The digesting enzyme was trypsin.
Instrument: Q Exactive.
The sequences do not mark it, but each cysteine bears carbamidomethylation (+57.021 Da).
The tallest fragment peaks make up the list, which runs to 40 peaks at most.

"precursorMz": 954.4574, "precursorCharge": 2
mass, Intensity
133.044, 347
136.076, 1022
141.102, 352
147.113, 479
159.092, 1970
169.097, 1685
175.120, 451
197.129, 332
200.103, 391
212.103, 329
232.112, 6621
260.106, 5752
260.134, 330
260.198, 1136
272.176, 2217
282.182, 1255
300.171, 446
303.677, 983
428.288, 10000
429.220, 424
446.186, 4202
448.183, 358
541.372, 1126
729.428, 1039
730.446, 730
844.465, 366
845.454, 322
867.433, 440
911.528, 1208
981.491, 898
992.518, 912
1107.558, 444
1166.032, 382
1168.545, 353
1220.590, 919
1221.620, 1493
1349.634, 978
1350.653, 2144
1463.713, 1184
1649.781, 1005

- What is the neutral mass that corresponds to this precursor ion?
  The neutral mass is 1906.900 Da, from (m/z − 1.00728) × 2.

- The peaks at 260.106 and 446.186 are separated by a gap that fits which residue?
  The gap comes to 186.080. The residue that fits is tryptophan (W), residue mass 186.079.

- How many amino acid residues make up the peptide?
  The peptide is 16 residues long.

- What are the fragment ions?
  a1 (133.044); int(PA-CO) (141.102); y1 (147.113); immonium W (159.092); int(PA) (169.097); a2 (232.112); b2 (260.106); y2 (260.198); int(WI-CO) (272.176); int(IPA) (282.182); int(WI) (300.171); y4 (428.288); b3 (446.186); y5 (541.372); y7 (729.428); y8 (844.465); y11 (1220.590); y12 (1349.634)

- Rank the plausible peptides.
  CVWIENDFDGMIPALK
Conf.: confident, 98%

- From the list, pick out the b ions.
  b2 and b3.